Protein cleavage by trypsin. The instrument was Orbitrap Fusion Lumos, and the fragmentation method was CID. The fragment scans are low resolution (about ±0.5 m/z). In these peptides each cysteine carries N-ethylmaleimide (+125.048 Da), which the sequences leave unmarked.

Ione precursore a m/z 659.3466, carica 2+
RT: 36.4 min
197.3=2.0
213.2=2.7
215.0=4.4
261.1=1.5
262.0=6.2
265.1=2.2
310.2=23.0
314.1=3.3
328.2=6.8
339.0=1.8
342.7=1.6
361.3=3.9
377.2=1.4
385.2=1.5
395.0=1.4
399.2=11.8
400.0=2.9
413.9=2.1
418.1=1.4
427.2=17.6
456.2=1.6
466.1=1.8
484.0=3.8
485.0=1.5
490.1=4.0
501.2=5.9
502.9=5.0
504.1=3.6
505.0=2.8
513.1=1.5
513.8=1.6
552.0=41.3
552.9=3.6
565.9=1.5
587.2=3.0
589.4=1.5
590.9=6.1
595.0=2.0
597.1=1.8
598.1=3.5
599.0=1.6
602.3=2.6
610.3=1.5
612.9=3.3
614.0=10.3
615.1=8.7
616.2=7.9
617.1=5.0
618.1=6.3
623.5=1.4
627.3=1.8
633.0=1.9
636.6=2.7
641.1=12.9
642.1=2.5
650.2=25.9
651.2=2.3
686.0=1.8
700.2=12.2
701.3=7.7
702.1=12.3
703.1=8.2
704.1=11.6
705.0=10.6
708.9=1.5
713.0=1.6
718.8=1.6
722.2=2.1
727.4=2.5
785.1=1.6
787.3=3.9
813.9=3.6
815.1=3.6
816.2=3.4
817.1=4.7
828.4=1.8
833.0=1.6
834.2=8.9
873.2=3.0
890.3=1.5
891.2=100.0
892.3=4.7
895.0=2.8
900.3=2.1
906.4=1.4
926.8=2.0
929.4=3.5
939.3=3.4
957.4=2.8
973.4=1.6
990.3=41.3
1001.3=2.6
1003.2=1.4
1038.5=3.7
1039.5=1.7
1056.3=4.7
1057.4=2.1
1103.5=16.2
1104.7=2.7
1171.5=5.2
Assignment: LTLVGENTEVDK
Confidence in the match: 99%
Mods: none
Chemical formula: C56H96N14O22
Mass error: -2.8 ppm
Share of listed intensity explained: 58%
Cleavages seen: 9 of 11
Fragment matches: 891.2 y(8), 990.3 y(9), 552.0 y(10)^2, 650.2 parent-18^2, 310.2 b(3)-18, 427.2 b(4), 1103.5 y(10), 399.2 a(4), 834.2 y(7), 328.2 b(3), 262.0 y(2), 1171.5 b(11), 817.1 y(7)-17, 1056.3 b(10), 892.3 y(8) isotope, 215.0 b(2), 490.1 y(4), 484.0 b(5), 1038.5 b(10)-18, 929.4 a(9), 939.3 b(9)-18, 873.2 y(8)-18, 957.4 b(9), 1104.7 y(10) isotope, 727.4 b(7), 1057.4 b(10) isotope, 485.0 b(5) isotope